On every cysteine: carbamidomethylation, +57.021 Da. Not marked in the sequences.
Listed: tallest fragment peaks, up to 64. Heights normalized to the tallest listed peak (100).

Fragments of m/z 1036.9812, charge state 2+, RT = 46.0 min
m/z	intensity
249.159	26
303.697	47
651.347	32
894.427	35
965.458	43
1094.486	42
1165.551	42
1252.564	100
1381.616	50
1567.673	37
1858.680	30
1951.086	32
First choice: IYGTAWESAEAQDAYLER [90%]
PTMs: none; Chemical formula: C92H133N23O32; Theoretical neutral mass: 2071.9487 Da; Error: -0.4 ppm; Matched intensity: 79%; Bonds covered: 8 of 17; Source protein: Threonine--tRNA ligase (thrS, A0A9R0UAJ9); Position in protein: 225-242; Organism: Amycolatopsis mediterranei
Labelled peaks:
249.159 → a2
651.347 → y5
894.427 → y7
965.458 → y8
1094.486 → y9
1165.551 → y10
1252.564 → y11
1381.616 → y12
1567.673 → y13

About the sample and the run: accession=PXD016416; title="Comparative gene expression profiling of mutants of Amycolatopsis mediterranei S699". Organism of origin: Amycolatopsis mediterranei S699. Conditions of this sample: material: cells. The proteins underwent trypsin digestion. MS used: Q Exactive.